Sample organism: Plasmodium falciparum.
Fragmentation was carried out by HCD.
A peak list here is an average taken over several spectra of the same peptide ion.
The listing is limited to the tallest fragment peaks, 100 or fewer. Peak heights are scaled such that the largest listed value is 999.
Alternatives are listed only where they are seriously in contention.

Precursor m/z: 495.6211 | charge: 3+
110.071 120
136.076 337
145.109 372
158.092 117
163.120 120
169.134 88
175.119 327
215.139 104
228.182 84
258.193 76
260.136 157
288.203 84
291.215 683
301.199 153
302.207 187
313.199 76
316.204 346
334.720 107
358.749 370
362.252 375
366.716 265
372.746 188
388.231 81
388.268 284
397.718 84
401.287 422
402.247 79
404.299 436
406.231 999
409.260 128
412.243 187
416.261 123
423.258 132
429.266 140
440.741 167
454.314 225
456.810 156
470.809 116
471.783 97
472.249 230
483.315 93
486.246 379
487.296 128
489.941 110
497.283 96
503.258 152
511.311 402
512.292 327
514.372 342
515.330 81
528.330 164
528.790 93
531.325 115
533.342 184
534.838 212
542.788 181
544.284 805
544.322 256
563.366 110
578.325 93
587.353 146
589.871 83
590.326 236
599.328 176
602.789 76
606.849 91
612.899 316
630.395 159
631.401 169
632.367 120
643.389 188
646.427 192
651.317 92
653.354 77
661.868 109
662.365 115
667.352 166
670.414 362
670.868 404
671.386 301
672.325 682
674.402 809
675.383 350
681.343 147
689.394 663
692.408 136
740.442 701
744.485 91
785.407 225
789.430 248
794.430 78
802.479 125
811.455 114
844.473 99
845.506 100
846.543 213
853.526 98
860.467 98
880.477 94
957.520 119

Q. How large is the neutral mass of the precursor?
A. Take the m/z, subtract 1.00728, multiply what remains by 3, and you get 1483.841 Da.

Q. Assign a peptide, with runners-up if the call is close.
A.
- [iTRAQ4plex]-QRVPADC[Carbamidomethyl]ILLR [0.99]

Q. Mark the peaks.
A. 175.119 [y1+] | 288.203 [y2+] | 401.287 [y3+] | 514.372 [y4+] | 674.402 [y5+] | 789.430 [y6+] | 860.467 [y7+] | 957.520 [y8+] | 606.849 [y10++] | 429.266 [b2+] | 215.139 [b2++] | 313.199 [b4++] | 811.455 [b6+] | 406.231 [b6++] | 486.246 [b7++] | 542.788 [b8++] | 599.328 [b9++] | 158.092 [y1-NH3+] | 412.243 [b2-NH3+] | 511.311 [b3-NH3+] | 794.430 [b6-NH3+] | 397.718 [b6-NH3++] | 590.326 [b9-H2O++] | 489.941 [parent-NH3+++] | 145.109 [intact tag]

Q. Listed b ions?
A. b2, b4, b6, b7, b8 and b9.

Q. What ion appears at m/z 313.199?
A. mz=313.199; ion=b4++; description=the first 4 residues (QRVP), charge 2+

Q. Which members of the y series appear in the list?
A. y1, y2, y3, y4, y5, y6, y7, y8 and y10.